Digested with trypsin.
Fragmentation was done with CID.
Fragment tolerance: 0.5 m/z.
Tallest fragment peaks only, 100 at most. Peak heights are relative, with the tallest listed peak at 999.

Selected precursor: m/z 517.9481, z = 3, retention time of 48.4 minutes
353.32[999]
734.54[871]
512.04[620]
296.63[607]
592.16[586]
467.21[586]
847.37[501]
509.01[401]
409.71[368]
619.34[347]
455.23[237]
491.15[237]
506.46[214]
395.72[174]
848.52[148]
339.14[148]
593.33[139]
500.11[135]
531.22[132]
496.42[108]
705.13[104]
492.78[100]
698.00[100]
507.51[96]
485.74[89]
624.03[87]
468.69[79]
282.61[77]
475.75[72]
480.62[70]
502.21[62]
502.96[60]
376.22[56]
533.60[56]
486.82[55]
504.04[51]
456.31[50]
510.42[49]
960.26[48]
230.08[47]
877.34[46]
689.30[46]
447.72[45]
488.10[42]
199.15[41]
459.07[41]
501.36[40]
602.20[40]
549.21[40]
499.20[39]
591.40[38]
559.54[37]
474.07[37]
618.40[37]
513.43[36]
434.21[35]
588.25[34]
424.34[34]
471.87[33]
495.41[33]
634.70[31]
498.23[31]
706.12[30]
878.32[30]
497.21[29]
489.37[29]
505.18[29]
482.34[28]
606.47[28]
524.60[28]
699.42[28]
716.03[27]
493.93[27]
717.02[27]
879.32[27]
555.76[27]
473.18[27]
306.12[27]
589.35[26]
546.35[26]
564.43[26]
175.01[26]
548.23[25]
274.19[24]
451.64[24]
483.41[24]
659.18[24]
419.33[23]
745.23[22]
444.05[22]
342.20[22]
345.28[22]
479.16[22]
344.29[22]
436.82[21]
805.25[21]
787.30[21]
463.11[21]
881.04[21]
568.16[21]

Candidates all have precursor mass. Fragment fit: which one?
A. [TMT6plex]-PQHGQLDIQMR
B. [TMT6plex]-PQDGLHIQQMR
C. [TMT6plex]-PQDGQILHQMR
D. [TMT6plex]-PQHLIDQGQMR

Candidate D: [TMT6plex]-PQHLIDQGQMR.

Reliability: 0.99
Peak assignments:
175.01	y1
306.12	y2
434.21	y3
491.15	y4
619.34	y5
734.54	y6
847.37	y7
455.23	b2
592.16	b3
296.63	b3 2+
705.13	b4
353.32	b4 2+
409.71	b5 2+
467.21	b6 2+
531.22	b7 2+
624.03	b9 2+
512.04	precursor-H2O 3+
456.31	b2 iso1
593.33	b3 iso1
706.12	b4 iso1
848.52	y7 iso1